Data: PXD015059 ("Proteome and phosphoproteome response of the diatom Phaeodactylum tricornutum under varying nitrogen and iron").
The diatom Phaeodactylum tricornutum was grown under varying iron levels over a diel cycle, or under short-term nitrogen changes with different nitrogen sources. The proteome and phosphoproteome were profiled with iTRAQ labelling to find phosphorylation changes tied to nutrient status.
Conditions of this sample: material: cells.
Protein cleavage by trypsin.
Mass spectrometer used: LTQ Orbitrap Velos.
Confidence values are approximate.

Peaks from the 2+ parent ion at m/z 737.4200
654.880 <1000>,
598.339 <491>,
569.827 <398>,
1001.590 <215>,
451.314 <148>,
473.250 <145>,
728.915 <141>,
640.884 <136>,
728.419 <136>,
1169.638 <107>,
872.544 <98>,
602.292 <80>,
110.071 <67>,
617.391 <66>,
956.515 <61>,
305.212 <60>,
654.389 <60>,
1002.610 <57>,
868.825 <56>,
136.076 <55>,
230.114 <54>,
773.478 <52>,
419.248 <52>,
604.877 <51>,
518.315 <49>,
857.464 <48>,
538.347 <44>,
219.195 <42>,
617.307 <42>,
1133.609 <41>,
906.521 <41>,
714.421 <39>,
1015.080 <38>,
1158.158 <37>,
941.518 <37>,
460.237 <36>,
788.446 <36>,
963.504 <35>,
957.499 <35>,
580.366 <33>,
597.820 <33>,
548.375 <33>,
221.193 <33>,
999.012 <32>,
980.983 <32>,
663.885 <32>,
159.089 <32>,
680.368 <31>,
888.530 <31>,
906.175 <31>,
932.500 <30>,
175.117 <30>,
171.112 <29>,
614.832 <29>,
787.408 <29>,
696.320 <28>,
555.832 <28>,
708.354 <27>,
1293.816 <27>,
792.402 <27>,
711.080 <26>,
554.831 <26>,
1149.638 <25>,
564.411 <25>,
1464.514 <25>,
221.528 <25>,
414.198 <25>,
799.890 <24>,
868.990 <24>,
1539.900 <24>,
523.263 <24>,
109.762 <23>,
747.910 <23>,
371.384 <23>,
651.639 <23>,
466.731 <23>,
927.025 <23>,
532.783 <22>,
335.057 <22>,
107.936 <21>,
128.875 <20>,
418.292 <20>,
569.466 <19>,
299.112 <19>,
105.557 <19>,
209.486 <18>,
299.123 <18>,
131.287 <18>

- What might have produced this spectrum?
  (+304.21)-NVVGVVEHGLF (prob. 99%)

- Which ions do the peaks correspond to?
  110.07 -> H immonium; 171.11 -> internal GL; 305.21 -> tag ion; 473.25 -> y4; 569.83 -> b8^2; 598.34 -> b9^2; 602.29 -> y5; 617.39 -> b3; 654.88 -> b10^2; 728.42 -> parent-H2O^2; 728.92 -> parent-H2O^2 iso1; 773.48 -> b5; 872.54 -> b6; 956.52 -> y9; 1001.59 -> b7

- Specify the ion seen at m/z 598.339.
  The peak at m/z 598.339 is assigned to b9^2, which represents the first 9 residues (NVVGVVEHG), charge 2+.

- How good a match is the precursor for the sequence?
  By calculation the m/z is 737.4220, which means an error of -2.7 ppm.

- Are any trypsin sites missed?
  None were missed.

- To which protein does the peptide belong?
  ribose-5-phosphate isomerase (PTTT1_LOCUS7444, A0A8J9TF24), residues 256 to 266.